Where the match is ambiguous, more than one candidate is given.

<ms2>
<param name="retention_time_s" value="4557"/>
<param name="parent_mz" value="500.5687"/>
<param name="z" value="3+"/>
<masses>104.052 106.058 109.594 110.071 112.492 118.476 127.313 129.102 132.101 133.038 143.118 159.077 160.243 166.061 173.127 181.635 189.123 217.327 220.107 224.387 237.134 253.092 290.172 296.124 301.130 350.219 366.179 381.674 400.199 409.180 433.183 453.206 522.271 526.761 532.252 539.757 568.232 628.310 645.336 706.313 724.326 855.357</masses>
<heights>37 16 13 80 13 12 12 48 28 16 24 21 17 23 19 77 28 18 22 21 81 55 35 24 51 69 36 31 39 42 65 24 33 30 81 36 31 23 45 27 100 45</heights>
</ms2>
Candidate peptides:
- GVDHLSDMLVHYN (secure, 99%)
Modified residues: none; Monoisotopic mass: 1498.6875 Da; Precursor error: -2.1 ppm; Backbone bonds with an ion: 7 of 12; Observed mass: 1498.684 Da; Cleavage: one end was not made by the enzyme; Order not fixed by the main ion series: G1-H4, S6-D7, Y12-N13
Peak assignments: 104.052: imm(M), 110.071: imm(H), 129.102: a2, 237.134: VH internal, 253.092: DH internal, 296.124: y2, 301.130: HY internal, 350.219: LVH internal, 366.179: DHL internal, 400.199: VHY internal, 409.180: b4, 433.183: y3, 453.206: DHLS internal, 522.271: b5, 532.252: y4, 628.310: y5-NH3, 645.336: y5, 706.313: b7-H2O, 724.326: b7

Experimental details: Sampled organism(s): Arabidopsis thaliana. Experimental condition: genotype: DCS2 overexpression (YFP tag); treatment: immunoprecipitation bait DCS2 (YFP tag). The protease used was trypsin. Fragmentation: HCD; instrument: Orbitrap Fusion.